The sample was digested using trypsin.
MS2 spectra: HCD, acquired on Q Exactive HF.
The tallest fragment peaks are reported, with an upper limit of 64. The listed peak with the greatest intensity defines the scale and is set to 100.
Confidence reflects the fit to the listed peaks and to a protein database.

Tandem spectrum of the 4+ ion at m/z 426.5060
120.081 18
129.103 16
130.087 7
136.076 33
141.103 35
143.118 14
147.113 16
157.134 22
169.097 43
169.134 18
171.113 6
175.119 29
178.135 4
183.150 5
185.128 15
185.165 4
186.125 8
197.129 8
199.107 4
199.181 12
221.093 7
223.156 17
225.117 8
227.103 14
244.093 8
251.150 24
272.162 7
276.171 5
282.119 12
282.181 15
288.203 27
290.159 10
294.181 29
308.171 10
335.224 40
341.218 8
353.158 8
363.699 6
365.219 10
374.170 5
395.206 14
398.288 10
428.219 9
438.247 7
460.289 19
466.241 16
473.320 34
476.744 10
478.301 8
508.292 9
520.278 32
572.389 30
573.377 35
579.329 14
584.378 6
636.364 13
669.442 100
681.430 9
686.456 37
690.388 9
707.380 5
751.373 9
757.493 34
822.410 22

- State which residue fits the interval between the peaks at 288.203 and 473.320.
  The difference is 185.117, which corresponds to lysine (K) with carbamidomethylation, residue mass 185.116.

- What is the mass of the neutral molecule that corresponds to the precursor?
  Neutral mass = 4 × (m/z − 1.00728) = 1701.995 Da.

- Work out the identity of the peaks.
  157.134: a2
175.119: y1
185.128: b2
244.093: int(GAD)
272.162: b3
282.119: int(SGH)
288.203: y2
308.171: int(GHL)
335.224: y5²⁺
353.158: int(ASGH)
395.206: int(SGHL)
438.247: a5
466.241: b5
473.320: y3
572.389: y4
579.329: b6
669.442: y5

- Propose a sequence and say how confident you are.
  IASGHLLGADVPVK(cam)LR
Match probability: 0.90
Other possibilities: nothing close

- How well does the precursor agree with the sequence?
  The expected m/z is 426.5045, making the error +3.5 ppm.

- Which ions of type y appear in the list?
  y1, y2, y3, y4 and y5.

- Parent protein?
  Malate dehydrogenase (mdh, A0ABY6IAB7), residues 25 to 40.